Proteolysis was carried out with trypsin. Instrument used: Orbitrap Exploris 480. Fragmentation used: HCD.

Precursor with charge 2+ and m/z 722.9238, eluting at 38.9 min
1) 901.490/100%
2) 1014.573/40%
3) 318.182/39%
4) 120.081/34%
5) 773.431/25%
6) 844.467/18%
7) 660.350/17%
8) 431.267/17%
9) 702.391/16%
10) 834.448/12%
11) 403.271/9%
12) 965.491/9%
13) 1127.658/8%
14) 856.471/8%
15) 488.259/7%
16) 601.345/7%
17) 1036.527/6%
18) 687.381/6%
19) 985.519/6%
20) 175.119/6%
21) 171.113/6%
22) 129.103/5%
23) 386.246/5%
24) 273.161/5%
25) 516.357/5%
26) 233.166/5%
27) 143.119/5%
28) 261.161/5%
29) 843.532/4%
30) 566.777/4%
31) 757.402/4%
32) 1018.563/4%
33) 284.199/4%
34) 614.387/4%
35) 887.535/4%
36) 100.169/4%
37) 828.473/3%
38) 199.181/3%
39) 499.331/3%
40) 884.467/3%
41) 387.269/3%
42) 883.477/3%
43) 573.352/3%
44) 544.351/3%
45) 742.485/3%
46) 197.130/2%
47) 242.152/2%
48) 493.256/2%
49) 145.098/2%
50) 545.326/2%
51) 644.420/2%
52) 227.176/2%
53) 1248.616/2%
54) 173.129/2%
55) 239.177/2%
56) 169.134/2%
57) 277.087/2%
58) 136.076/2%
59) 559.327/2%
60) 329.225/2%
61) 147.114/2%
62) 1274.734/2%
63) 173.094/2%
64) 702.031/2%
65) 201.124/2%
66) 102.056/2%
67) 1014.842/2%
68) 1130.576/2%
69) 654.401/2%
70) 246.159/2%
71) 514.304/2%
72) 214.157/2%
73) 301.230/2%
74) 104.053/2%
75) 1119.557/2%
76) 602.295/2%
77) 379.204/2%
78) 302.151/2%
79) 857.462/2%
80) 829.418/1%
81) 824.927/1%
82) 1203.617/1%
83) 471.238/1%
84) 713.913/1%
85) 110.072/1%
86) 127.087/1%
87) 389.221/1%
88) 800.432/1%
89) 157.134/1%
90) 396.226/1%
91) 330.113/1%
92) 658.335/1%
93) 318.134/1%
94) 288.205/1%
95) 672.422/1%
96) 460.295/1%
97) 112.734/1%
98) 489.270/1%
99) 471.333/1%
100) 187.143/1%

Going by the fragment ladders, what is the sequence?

The precursor, m/z 722.9238 with charge state 2+, has neutral mass 1443.833 Da.

For the y series, read from the C-terminus and start from water plus a proton (19.018):
y1 175.119: +156.101 = R
y2 246.159: +71.040 = A
y4 488.259: +242.100 = tentatively N + Q, order unknown
y5 601.345: +113.086 = L/I
y6 702.391: +101.046 = T
y7 773.431: +71.040 = A
y8 844.467: +71.036 = A
y9 901.490: +57.023 = G
y10 1014.573: +113.083 = L/I
y11 1127.658: +113.085 = L/I
y12 1274.734: +147.076 = F
Intact peptide (MH+) less the final y ion: 170.11 = tentatively A + V, or G + L/I, order unknown

b ions in order from the N-terminus, measured from a proton (1.007):
b2 171.113: +170.106 = tentatively A + V, or G + L/I, order unknown
b3 318.182: +147.069 = F
b4 431.267: +113.085 = L/I
b5 544.351: +113.084 = L/I

Sequence with mass gaps: <gap 170.106>FLLGAATL<gap 242.100>AR. Any L could be I.

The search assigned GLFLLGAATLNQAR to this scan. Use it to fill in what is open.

Gap 170.106 -> GL (170.106)
Gap 242.100 -> NQ (242.102)
The whole peptide comes to 1443.820 Da, against 1443.833 measured.

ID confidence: 99%
Assigned peaks: 120.08 F immonium | 143.12 a2 | 145.10 AT-CO internal | 171.11 b2 | 173.09 AT internal | 175.12 y1 | 199.18 LL-CO internal | 227.18 LL internal | 233.17 LF-CO internal | 242.15 LGA internal | 246.16 y2 | 261.16 LF internal | 284.20 LLG internal | 318.18 b3 | 403.27 a4 | 431.27 b4 | 471.24 y4-NH3 | 488.26 y4 | 516.36 a5 | 544.35 b5 | 601.35 y5 | 654.40 b7-H2O | 702.39 y6 | 713.91 prec-H2O²⁺ | 773.43 y7 | 844.47 y8 | 883.48 y9-H2O | 884.47 y9-NH3 | 901.49 y9 | 1014.57 y10 | 1127.66 y11 | 1274.73 y12
Another precursor seems to contribute: RQFLDPVEM(+15.99)AMFNADVIR [z=3] - 288.21 y2 | 660.35 b5 | 687.38 y6 | 757.40 b6 | 834.45 y7 | 856.47 b7 | 965.49 y8 | 985.52 b8 | 1036.53 y9